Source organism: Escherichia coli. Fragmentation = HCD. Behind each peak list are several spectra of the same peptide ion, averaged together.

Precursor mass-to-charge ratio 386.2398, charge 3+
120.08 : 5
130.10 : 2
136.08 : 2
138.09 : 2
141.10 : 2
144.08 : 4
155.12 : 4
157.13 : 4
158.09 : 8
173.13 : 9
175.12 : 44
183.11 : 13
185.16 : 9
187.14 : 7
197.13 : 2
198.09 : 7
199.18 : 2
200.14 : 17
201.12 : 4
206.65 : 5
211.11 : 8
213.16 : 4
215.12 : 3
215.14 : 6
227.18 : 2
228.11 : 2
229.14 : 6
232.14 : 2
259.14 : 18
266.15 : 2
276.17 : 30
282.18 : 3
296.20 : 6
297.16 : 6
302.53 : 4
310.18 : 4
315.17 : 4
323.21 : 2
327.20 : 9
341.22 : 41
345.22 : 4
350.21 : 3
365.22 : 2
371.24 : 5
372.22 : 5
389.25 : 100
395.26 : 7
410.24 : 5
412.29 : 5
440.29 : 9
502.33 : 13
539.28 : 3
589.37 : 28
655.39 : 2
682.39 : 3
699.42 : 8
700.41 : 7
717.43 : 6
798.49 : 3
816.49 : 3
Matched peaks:
- 389.25: y3
- 175.12: y1
- 341.22: b3
- 276.17: y2
- 589.37: y5
- 259.14: y2-NH3
- 200.14: a2
- 502.33: y4
- 183.11: int SI-H2O
- 185.16: int LV-CO
- 440.29: b4
- 173.13: int SI-CO
- 327.20: int NLV
- 211.11: b2-NH3
- 158.09: y1-NH3
- 699.42: y6-H2O
- 187.14: int IT-CO
- 700.41: y6-NH3
- 215.14: int IT
- 717.43: y6
- 297.16: int VQS-H2O
- 372.22: y3-NH3
- 412.29: a4
- 371.24: y3-H2O
- 213.16: int LV
- 315.17: int VQS
- 201.12: int SI
- 798.49: y7-H2O
- 816.49: y7
- 199.18: int II-CO
- 323.21: b3-H2O
- 197.13: int IT-H2O
- 227.18: int II
Possible peptides:
1. LNLVQSIITR | 99%
Modifications: none; Formula: C51H93N15O15; Backbone bonds with an ion: 7 of 9; Protein: Hydrogenase-1 large chain (hyaB, P0ACD8); Residues: 257-266; Organism: Escherichia coli; Order not fixed by the main ion series: L1-L3